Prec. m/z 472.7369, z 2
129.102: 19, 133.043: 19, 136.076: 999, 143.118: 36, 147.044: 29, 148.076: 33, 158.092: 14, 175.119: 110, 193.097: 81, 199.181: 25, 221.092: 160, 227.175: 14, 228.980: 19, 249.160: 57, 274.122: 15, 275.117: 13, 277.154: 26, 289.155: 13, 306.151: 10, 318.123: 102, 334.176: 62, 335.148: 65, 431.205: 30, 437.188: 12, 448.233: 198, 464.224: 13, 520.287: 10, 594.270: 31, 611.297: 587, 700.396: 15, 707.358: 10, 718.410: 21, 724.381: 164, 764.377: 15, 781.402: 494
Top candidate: YGIYLC(+57.02)R [0.99]
PTMs: carbamidomethylation on C6; Theoretical neutral mass: 943.4586 Da; Cleavages seen: 6 of 6; Precursor neutral mass: 943.459 Da
Labelled peaks: 133.04 [imm. C(cam)], 136.08 [imm. Y], 158.09 [y1-NH3], 175.12 [y1], 193.10 [a2], 221.09 [b2], 249.16 [IY-CO internal], 274.12 [LC(+57.02) internal], 277.15 [IY internal], 306.15 [y4 2+], 318.12 [y2-NH3], 334.18 [b3], 335.15 [y2], 431.21 [y3-NH3], 437.19 [YLC(+57.02) internal], 448.23 [y3], 464.22 [parent-NH3 2+], 594.27 [y4-NH3], 611.30 [y4], 707.36 [y5-NH3], 724.38 [y5], 764.38 [y6-NH3], 781.40 [y6]

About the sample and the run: Sample conditions: organism: Metallosphaera javensis; material: whole cells; treatment: none (host monoculture). Digestion protease: trypsin. Instrument: Orbitrap Exploris 480; fragmentation: HCD.